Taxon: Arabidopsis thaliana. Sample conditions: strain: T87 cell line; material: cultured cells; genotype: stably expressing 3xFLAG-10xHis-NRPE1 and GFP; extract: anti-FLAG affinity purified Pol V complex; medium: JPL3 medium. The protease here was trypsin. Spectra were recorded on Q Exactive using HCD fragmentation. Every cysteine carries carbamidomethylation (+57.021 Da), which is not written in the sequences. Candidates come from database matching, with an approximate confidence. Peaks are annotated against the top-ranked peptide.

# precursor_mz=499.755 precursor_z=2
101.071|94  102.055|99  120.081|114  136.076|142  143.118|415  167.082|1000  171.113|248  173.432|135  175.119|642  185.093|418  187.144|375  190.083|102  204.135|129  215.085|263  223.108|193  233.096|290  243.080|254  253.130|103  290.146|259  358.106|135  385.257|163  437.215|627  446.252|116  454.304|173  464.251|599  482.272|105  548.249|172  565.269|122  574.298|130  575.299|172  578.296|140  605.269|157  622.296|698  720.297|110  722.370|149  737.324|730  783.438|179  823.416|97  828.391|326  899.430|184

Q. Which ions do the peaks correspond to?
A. 204.135 y_2, 464.251 y_4, 578.296 y_5, 828.391 y_7, 899.430 y_8, 171.113 b_2, 143.118 a_2, 136.076 imm. Y

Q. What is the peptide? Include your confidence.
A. {"VASYNPYGK": 0.90}

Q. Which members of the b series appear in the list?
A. b2.

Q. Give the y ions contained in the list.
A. y2, y4, y5, y7 and y8.